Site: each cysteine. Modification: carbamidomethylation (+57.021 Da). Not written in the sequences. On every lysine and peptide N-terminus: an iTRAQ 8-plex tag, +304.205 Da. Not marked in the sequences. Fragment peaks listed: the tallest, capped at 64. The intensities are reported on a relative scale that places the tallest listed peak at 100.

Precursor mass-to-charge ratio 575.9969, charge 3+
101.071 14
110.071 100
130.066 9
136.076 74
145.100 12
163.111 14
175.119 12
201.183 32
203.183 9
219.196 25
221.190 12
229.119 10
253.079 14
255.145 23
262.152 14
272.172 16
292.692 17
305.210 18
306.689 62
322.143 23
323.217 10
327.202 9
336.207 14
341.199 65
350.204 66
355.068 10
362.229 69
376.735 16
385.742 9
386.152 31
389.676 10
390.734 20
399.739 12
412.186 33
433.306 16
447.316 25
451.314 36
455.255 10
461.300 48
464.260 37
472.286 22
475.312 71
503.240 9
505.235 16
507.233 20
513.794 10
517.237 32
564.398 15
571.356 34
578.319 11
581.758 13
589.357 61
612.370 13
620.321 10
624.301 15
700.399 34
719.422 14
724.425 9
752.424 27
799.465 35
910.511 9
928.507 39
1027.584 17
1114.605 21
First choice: GLHSVEVEVSLPR
Posterior probability: 0.99
Elemental formula: C69[13C]7H128N21[15N]O23; Theoretical neutral mass: 1724.9728 Da; Precursor error: -2.3 ppm; Bonds covered: 11 of 12; Residues the ladder does not order: S10-L11
Labelled peaks:
175.12 → y1
272.17 → y2
472.29 → y4
571.36 → y5
700.40 → y6
799.47 → y7
928.51 → y8
1027.58 → y9
1114.61 → y10
362.23 → b1
475.31 → b2
612.37 → b3
306.69 → b3^2+
350.20 → b4^2+
399.74 → b5^2+
464.26 → b6^2+
513.79 → b7^2+
578.32 → b8^2+
255.15 → y2-NH3
455.26 → y4-NH3
910.51 → y8-H2O
341.20 → b4-H2O^2+
390.73 → b5-H2O^2+
447.32 → a2
229.12 → internal VE
110.07 → imm(H)
305.21 → intact tag

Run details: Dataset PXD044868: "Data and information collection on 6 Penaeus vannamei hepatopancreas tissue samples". Biological source: Penaeus vannamei. Conditions of this sample: material: hepatopancreas; treatment: white spot syndrome virus infection; time: 12 h post infection. Protein cleavage by trypsin. Recorded on Q Exactive HF.